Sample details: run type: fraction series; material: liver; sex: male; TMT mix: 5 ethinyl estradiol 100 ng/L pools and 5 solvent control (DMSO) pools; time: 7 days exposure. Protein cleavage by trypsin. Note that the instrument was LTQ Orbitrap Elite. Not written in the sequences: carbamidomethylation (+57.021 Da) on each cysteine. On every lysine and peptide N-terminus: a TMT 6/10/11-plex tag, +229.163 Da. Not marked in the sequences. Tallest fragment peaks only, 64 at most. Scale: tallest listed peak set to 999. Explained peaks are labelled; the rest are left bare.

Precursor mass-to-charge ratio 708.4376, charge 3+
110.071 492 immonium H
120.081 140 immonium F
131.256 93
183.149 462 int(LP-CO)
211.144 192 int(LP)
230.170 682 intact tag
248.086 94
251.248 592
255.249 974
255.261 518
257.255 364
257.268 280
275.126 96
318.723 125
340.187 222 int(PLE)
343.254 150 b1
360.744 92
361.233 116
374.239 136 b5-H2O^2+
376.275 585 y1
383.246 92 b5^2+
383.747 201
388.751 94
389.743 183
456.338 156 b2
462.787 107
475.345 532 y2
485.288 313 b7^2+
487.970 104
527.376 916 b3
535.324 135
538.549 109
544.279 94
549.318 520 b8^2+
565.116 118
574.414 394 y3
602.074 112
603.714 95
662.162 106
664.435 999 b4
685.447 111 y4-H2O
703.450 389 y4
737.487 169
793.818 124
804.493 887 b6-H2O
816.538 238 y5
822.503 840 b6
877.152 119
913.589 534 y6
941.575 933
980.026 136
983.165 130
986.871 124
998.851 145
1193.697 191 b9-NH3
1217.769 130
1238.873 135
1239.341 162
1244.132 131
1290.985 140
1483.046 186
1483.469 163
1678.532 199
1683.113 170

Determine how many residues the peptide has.
15 amino acid residues.

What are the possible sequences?
LLAHTGFQLPLEVVK
How sure: confident

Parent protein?
Peroxisomal sarcosine oxidase (A0A3Q2CPC8), residues 208 to 222.